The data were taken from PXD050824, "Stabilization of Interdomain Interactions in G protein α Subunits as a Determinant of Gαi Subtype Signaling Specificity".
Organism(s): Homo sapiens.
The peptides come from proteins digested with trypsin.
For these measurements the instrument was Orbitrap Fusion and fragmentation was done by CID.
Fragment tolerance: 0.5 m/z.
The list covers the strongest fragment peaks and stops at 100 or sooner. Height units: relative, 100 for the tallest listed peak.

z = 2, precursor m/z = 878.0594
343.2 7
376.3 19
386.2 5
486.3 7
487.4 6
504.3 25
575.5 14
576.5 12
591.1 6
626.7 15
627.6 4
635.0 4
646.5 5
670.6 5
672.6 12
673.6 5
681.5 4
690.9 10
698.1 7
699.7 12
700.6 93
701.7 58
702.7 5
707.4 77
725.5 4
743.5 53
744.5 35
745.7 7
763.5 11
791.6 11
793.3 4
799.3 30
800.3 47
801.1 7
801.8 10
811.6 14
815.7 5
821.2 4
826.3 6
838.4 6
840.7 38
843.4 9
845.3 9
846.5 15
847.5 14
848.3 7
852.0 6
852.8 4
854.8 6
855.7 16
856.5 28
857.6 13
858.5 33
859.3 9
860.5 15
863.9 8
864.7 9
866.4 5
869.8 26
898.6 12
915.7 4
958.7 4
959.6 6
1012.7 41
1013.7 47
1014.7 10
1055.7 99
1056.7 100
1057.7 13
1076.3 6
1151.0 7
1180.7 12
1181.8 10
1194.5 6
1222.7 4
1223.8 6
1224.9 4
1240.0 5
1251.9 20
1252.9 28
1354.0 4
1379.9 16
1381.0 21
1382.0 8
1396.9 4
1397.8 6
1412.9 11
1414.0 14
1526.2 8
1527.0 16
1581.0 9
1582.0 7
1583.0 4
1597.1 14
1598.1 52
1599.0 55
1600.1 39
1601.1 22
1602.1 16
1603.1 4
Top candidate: [TMT6plex]-LK[TMT6plex]PTNPAAQK[TMT6plex] (prob. 99%)
PTMs: a TMT 6/10/11-plex tag on the N-terminus, a TMT 6/10/11-plex tag on K2 and a TMT 6/10/11-plex tag on K10; Formula: C71[13C]12H142N17[15N]3O20; Monoisotopic mass: 1754.1023 Da; Error: +1.1 ppm; Matched intensity: 33%; Cleavages seen: 9 of 9; Species: Homo sapiens; Neutral mass: 1754.104 Da
Marked peaks: 343.2 b(1) | 376.3 y(1) | 486.3 y(2)-H2O | 504.3 y(2) | 575.5 y(3) | 646.5 y(4) | 672.6 a(2) | 700.6 b(2) | 707.4 y(9)++ | 725.5 y(5)-H2O | 743.5 y(5) | 857.6 y(6) | 898.6 b(4) | 958.7 y(7) | 1012.7 b(5) | 1055.7 y(8) | 1180.7 b(7) | 1181.8 b(7) isotope | 1223.8 a(8) | 1251.9 b(8) | 1379.9 b(9) | 1412.9 y(9)